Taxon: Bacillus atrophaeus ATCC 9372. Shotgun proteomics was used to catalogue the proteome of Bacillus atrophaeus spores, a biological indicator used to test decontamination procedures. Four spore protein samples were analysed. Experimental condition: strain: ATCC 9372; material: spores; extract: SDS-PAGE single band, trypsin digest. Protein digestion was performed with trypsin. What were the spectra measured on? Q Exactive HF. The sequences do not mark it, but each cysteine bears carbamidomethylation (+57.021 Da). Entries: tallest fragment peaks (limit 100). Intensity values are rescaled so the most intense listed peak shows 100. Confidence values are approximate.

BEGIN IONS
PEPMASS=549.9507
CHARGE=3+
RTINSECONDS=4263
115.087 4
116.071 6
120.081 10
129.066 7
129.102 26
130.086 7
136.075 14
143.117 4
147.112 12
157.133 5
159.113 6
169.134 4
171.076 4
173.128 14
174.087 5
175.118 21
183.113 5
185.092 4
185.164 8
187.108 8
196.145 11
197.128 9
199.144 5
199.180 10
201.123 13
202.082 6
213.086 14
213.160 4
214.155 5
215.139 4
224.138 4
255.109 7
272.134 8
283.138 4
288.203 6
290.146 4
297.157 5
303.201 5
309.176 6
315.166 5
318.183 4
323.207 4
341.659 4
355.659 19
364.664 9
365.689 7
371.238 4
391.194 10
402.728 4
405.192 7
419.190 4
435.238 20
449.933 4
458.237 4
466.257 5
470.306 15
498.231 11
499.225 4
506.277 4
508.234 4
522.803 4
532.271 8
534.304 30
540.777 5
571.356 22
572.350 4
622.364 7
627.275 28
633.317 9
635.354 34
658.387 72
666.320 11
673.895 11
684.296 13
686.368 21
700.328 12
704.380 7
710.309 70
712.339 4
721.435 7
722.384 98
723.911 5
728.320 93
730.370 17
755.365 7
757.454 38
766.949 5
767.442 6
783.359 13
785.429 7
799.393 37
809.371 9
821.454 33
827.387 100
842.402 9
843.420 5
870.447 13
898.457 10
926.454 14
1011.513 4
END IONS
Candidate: DRPEETVVSTVM[+15.9949]LR (99%)
Monoisotopic mass: 1646.8298 Da
Error: +0.3 ppm
Bond coverage: 11 of 13
Protein: Ribonuclease R (rnr, A0ABM5M0Y5)
Taxon: Bacillus atrophaeus
Observed mass: 1646.830 Da
Order not fixed by the main ion series: D1-R2, P3-E4
Ions assigned: int(VS-28) (159.113) | int(TV-28) (173.128) | y1 (175.118) | int(TV-18) (183.113) | int(VS) (187.108) | int(VV) (199.144) | int(TV) (201.123) | b2-17 (255.109) | b2 (272.134) | y2 (288.203) | y5-18^2+ (309.176) | y5^2+ (318.183) | b6-18^2+ (355.659) | b6^2+ (364.664) | y3-64 (371.238) | b7-18^2+ (405.192) | y3 (435.238) | y4-64 (470.306) | b4 (498.231) | y4 (534.304) | y5-64 (571.356) | b5 (627.275) | y5 (635.354) | y6-64 (658.387) | a6 (700.328) | y6-18 (704.380) | b6-18 (710.309) | y6 (722.384) | b6 (728.320) | y7-64 (757.454) | a7 (799.393) | b7-18 (809.371) | y7 (821.454) | b7 (827.387) | a8 (898.457) | b8 (926.454)